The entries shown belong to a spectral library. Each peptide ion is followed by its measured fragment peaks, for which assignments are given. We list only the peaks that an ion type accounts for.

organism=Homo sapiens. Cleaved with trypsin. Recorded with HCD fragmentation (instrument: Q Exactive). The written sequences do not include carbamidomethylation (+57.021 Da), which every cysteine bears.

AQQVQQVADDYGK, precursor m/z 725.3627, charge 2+
Masse 1250.639, Int. 25 (y11)
Masse 1233.582, Int. 19 (y11-NH3)
Masse 1122.550, Int. 29 (y10)
Masse 1023.478, Int. 37 (y9)
Masse 767.371, Int. 33 (y7)
Masse 716.354, Int. 22 (p-H2O(2+))
Masse 668.303, Int. 76 (y6)
Masse 666.319, Int. 21 (b6-NH3)
Masse 597.262, Int. 24 (y5)
Masse 553.273, Int. 29 (y10-NH3(2+))
Masse 482.232, Int. 18 (y4)
Masse 427.229, Int. 17 (b4)
Masse 367.203, Int. 26 (y3)
Masse 328.166, Int. 60 (b3)
Masse 204.137, Int. 28 (y2)
Masse 200.105, Int. 77 (b2)
Masse 187.111, Int. 15 (y2-NH3)
Masse 183.078, Int. 29 (b2-NH3)
Masse 147.116, Int. 46 (y1)
Masse 136.077, Int. 44 (imm(Y))
Masse 130.088, Int. 20 (y1-NH3)
Masse 129.104, Int. 100 (y1-H2O)
Masse 101.072, Int. 54 (imm(Q))
Assignment confidence: firm

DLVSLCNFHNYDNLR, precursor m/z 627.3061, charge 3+
Masse 1352.564, Int. 5 (y10)
Masse 1192.557, Int. 10 (y9)
Masse 1078.536, Int. 10 (y8)
Masse 932.440, Int. 11 (b8-NH3)
Masse 931.449, Int. 28 (y7)
Masse 914.425, Int. 3 (y7-NH3)
Masse 826.899, Int. 14 (y13(2+) isotope)
Masse 826.397, Int. 12 (y13(2+))
Masse 817.884, Int. 4 (y13-NH3(2+))
Masse 794.387, Int. 25 (y6)
Masse 776.863, Int. 43 (y12(2+))
Masse 768.358, Int. 16 (y12-NH3(2+))
Masse 767.863, Int. 2 (y12-H2O(2+))
Masse 733.347, Int. 14 (y11(2+))
Masse 724.810, Int. 3 (y11-NH3(2+))
Masse 680.341, Int. 9 (y5)
Masse 676.802, Int. 21 (y10(2+))
Masse 668.294, Int. 8 (y10-NH3(2+))
Masse 596.780, Int. 5 (y9(2+))
Masse 539.769, Int. 2 (y8(2+))
Masse 517.279, Int. 6 (y4)
Masse 475.203, Int. 2 (int SLCN)
Masse 466.231, Int. 6 (y7(2+))
Masse 422.154, Int. 3 (int CNF)
Masse 402.254, Int. 12 (y3)
Masse 397.218, Int. 2 (b4-H2O)
Masse 328.193, Int. 5 (b3)
Masse 288.202, Int. 2 (y2)
Masse 275.084, Int. 6 (int CN)
Masse 229.121, Int. 56 (b2)
Masse 201.125, Int. 100 (a2)
Masse 187.109, Int. 5 (int VS)
Masse 175.122, Int. 11 (y1)
Masse 159.117, Int. 2 (int VS-CO)
Masse 136.078, Int. 4 (imm(Y))
Masse 133.044, Int. 6 (imm(C(cam)))
Assignment confidence: firm